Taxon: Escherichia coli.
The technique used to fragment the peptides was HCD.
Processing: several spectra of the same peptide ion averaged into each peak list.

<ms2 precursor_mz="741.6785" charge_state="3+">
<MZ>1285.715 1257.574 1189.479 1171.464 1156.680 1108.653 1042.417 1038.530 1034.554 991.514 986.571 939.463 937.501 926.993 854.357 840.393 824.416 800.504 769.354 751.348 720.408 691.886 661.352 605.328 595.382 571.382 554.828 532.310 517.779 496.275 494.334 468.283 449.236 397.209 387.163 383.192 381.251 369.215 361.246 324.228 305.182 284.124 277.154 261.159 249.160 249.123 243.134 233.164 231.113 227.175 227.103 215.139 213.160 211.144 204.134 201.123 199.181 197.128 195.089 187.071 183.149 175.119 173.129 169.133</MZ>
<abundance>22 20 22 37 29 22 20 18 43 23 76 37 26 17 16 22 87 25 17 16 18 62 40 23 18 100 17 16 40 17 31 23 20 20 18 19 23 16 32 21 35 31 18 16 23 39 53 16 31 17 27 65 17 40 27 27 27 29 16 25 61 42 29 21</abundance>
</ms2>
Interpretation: EFQC(cam)LHGMGEPLYEQVTGK
Confidence: fairly high
Chemical formula: C97H147N25O31S2; Protein match: Bifunctional protein PutA (putA, P09546); Location: 509-527; Protein's organism: Escherichia coli; Order not shown by the fragments: E1-E10, Q15-V16, G18-K19
Ions assigned: 204.134 is y2 +GK; 305.182 is y3 +T; 532.310 is y5 +QV; 661.352 is y6 +E; 824.416 is y7 +Y; 937.501 is y8 +L; 1034.554 is y9 +P; 517.779 is y9^2; 1189.479 is b10; 387.163 is b3-18; 854.357 is b7-18; 1042.417 is b9-18; 1171.464 is b10-18; 249.123 is a2; 284.124 is internal GEP; 397.209 is internal GEPL